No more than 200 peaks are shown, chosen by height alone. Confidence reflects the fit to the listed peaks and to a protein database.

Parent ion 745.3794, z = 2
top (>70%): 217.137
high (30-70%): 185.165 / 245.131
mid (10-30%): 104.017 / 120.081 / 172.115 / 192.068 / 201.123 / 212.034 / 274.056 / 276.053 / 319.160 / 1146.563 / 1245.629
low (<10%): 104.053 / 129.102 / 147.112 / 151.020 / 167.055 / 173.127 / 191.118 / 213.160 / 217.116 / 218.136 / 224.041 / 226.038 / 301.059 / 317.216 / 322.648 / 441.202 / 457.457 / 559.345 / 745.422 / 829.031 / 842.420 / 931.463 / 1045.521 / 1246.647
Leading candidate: MIVTNDQELEGLK
Confidence: high
Mods: none
Calculated mass: 1488.7494 Da
Precursor mass error: -3.5 ppm
Bonds covered: 7 of 12
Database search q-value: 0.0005
Protein: Methionine aminopeptidase 2 (mapB, O34484)
Taxon: Bacillus subtilis
Order taken from the database: M1-I2, D6-E8, L9-E10, G11-L12
Annotation:
a2+ 217.137
b2+ 245.131
IV-CO internal 185.165
y10+ 1146.563
VT internal 201.123
y11+ 1245.629
y5+ 559.345
y1-H2O+ 129.102
y3+ 317.216
y1+ 147.112
y9+ 1045.521
immonium M 104.053
VT-CO internal 173.127
y8+ 931.463
IV internal 213.160

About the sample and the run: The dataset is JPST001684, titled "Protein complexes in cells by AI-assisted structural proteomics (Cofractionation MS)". Biological source: Bacillus subtilis subsp. subtilis str. 168. Conditions of this sample: strain: 168. Proteolytic enzyme: trypsin. The peptides were measured on Q Exactive.